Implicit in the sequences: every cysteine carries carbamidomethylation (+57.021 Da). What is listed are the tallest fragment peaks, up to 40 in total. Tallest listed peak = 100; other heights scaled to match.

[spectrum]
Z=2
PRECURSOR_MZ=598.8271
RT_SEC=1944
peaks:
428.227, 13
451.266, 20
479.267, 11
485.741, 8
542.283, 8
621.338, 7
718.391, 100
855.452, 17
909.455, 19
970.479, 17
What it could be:
1. LLDHPAFDLR (secure, 99%)
PTMs: none; Molecular formula: C55H85N15O15; Calculated monoisotopic mass: 1195.6350 Da; Mass error: +3.9 ppm; Explained intensity: 100%
Matched peaks: y7^2+ = 428.227, a4 = 451.266, b4 = 479.267, y8^2+ = 485.741, y9^2+ = 542.283, y5 = 621.338, y6 = 718.391, y7 = 855.452, b8 = 909.455, y8 = 970.479

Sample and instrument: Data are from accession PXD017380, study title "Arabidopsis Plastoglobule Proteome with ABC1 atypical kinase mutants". The specimen is from Arabidopsis thaliana. The protein sample was treated with trypsin for digestion. What were the spectra measured on? Q Exactive.